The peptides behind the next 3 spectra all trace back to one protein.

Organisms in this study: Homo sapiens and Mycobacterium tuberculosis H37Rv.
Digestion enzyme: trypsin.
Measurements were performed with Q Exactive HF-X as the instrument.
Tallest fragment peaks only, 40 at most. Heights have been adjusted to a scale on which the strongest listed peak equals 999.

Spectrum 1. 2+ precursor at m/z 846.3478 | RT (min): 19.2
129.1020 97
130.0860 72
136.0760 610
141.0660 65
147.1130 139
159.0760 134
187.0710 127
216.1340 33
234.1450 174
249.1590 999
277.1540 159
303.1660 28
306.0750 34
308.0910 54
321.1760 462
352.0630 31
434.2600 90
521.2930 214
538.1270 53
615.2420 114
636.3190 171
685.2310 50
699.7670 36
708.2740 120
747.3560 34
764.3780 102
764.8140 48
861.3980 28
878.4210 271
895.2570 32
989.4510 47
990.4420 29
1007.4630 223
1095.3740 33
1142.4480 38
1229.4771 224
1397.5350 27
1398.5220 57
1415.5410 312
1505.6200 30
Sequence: YIC[Glutathione]ENQDSISSK (confidence 90%)
Annotation: 129.1020 (y1-H2O) | 130.0860 (y1-NH3) | 136.0760 (imm(Y)) | 147.1130 (y1) | 216.1340 (y2-H2O) | 234.1450 (y2) | 249.1590 (a2) | 277.1540 (b2) | 303.1660 (y3-H2O) | 321.1760 (y3) | 434.2600 (y4) | 521.2930 (y5) | 538.1270 (internal C[Glutathione]E) | 636.3190 (y6) | 685.2310 (b3) | 699.7670 (y10-NH3²⁺) | 708.2740 (y10²⁺) | 747.3560 (y7-NH3) | 764.3780 (y7) | 764.8140 (y11²⁺) | 861.3980 (y8-NH3) | 878.4210 (y8) | 989.4510 (y9-H2O) | 990.4420 (y9-NH3) | 1007.4630 (y9) | 1397.5350 (y10-H2O) | 1398.5220 (y10-NH3) | 1415.5410 (y10)

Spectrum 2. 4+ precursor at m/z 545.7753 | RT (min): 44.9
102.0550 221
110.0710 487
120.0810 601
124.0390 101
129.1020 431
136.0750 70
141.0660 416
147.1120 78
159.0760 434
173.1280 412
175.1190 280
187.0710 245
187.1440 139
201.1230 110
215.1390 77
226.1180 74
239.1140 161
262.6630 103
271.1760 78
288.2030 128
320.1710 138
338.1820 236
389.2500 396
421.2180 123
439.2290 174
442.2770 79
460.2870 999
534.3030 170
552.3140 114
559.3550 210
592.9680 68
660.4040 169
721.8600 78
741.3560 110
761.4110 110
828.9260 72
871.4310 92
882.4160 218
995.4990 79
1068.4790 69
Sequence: SLHTLFGDKLC[Glutathione]TVATLR (confidence 90%)
Annotation: 110.0710 (imm(H)) | 120.0810 (imm(F)) | 173.1280 (a2) | 175.1190 (y1) | 187.1440 (internal TL-CO) | 201.1230 (b2) | 215.1390 (internal TL) | 239.1140 (internal HT) | 271.1760 (y2-NH3) | 288.2030 (y2) | 320.1710 (b3-H2O) | 338.1820 (b3) | 389.2500 (y3) | 421.2180 (b4-H2O) | 439.2290 (b4) | 442.2770 (y4-H2O) | 460.2870 (y4) | 534.3030 (b5-H2O) | 552.3140 (b5) | 559.3550 (y5) | 660.4040 (y6) | 741.3560 (y11²⁺) | 871.4310 (b8) | 1068.4790 (y7)

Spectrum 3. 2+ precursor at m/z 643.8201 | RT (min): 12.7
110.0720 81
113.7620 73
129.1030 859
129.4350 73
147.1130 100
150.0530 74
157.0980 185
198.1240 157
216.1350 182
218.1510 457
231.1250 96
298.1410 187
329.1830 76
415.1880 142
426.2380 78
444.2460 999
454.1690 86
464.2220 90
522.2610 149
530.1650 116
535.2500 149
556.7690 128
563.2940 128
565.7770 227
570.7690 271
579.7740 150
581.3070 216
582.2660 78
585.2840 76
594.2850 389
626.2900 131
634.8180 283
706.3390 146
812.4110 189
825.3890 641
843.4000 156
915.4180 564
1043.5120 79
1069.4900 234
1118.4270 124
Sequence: VGSKCCKHPEAK (confidence 99%)
Annotation: 110.0720 (imm(H)) | 129.1030 (a2) | 147.1130 (y1) | 157.0980 (b2) | 216.1350 (a3) | 218.1510 (y2) | 298.1410 (internal PEA) | 329.1830 (y3-H2O) | 426.2380 (y4-H2O) | 444.2460 (y4) | 522.2610 (y9²⁺) | 535.2500 (b10²⁺) | 556.7690 (y10-H2O²⁺) | 563.2940 (y5-H2O) | 565.7770 (y10²⁺) | 570.7690 (b11²⁺) | 581.3070 (y5) | 585.2840 (y11-H2O²⁺) | 594.2850 (y11²⁺) | 634.8180 (p-H2O²⁺) | 706.3390 (b7) | 812.4110 (y7) | 825.3890 (b8-H2O) | 843.4000 (b8) | 915.4180 (y8) | 1043.5120 (y9) | 1069.4900 (b10)

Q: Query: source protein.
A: Albumin (ALB, P02768, Homo sapiens).

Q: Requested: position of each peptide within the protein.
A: SLHTLFGDKLCTVATLR (89-105), YICENQDSISSK (287-298), VGSKCCKHPEAK (457-468).

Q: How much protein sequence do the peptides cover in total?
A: Covered: 41 of 609 residues = 7%.